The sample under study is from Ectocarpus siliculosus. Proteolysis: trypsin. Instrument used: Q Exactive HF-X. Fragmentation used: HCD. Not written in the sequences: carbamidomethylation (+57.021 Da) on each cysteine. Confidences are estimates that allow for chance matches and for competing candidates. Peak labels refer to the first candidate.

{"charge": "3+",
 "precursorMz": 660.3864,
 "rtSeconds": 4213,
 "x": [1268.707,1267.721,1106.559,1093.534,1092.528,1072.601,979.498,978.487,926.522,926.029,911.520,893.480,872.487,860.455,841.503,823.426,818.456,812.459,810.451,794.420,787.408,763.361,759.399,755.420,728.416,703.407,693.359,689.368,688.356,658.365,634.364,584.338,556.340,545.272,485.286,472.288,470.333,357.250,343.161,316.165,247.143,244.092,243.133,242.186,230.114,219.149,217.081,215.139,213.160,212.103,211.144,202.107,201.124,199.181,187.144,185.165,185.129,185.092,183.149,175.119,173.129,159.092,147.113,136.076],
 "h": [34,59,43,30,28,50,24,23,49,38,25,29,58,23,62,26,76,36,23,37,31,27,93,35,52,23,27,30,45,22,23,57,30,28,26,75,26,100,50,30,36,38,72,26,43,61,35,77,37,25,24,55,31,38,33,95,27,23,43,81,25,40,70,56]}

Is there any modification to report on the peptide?
Negative.

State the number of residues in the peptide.
Residue count: 17.

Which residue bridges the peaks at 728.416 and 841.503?
The two peaks differ by 113.087; this matches leucine or isoleucine (L/I), residue mass 113.084.

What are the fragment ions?
147.113 (y1) | 357.250 (y3) | 470.333 (y4) | 728.416 (y6) | 841.503 (y7) | 1267.721 (y11) | 634.364 (y11++) | 926.029 (y16++) | 584.338 (b5) | 755.420 (b13++) | 242.186 (y2-H2O)

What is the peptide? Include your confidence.
KNEVIKPSEILEELPIK
Estimated confidence: near certain

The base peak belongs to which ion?
The annotation at m/z 357.250 is y3, which stands for the last 3 residues (PIK), charge 1+.